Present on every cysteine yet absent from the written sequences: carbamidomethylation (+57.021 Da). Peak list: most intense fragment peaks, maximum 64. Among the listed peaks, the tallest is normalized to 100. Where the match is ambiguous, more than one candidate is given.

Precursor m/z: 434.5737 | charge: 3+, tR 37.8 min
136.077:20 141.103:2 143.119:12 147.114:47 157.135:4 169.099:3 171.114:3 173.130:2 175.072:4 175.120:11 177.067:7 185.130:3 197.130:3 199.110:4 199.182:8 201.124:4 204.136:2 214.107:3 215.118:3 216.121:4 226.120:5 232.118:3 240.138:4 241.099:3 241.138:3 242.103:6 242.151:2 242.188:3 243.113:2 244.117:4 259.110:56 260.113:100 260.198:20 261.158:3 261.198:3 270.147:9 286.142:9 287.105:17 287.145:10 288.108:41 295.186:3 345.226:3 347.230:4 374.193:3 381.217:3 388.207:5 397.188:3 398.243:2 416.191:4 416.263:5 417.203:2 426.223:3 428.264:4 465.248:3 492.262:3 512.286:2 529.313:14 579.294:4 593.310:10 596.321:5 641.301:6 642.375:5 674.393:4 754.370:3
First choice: no confident match
Measured neutral mass: 1300.699 Da

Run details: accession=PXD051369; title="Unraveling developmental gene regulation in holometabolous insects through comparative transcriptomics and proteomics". Source organism: Bombyx mori. Recorded for this sample: material: whole animal; time: egg, freshly laid (white); stage: egg. Enzyme: trypsin. MS/MS on Orbitrap Exploris 480, fragmentation by HCD.